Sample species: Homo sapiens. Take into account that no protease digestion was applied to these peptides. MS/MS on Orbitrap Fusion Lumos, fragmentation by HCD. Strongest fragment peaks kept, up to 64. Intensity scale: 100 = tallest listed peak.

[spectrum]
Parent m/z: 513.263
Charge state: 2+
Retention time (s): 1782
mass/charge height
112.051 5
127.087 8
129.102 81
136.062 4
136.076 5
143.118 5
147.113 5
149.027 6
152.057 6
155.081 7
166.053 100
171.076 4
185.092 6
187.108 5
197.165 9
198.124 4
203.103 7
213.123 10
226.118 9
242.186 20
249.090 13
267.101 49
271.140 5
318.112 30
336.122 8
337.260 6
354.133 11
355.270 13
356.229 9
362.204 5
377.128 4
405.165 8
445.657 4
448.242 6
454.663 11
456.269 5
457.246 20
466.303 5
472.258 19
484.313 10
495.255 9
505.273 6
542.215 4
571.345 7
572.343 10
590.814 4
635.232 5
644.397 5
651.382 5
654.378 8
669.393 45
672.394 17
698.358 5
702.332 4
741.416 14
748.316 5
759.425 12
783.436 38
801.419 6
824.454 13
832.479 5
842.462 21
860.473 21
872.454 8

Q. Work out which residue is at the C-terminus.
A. M = methionine.

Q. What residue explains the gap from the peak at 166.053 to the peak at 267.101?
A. A difference of 101.048 is observed; it matches threonine (T), residue mass 101.048.

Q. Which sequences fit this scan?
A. KLIESTSTM[+15.9949]
Posterior probability: 0.99

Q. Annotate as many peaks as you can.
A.
ion	m/z
y1	166.053
y2-CH4SO	203.103
b2	242.186
y2-H2O	249.090
y2	267.101
y3-H2O	336.122
b3-H2O	337.260
y3	354.133
b3	355.270
int ESTS	405.165
b4-H2O	466.303
b4	484.313
y5	542.215
b5	571.345
a6	644.397
b6-H2O	654.378
b6	672.394
b7-H2O	741.416
b7	759.425
a8	832.479
b8-H2O	842.462
b8	860.473

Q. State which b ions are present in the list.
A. b2, b3, b4, b5, b6, b7 and b8.

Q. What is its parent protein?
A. SWI/SNF-related matrix-associated actin-dependent regulator of chromatin subfamily A containing DEAD/H box 1 (SMARCAD1, Q9H4L7), residues 179 to 187.

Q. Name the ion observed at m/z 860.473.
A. The annotation at m/z 860.473 is b8, which stands for the first 8 residues (KLIESTST), charge 1+.

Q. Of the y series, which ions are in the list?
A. y1, y2, y3 and y5.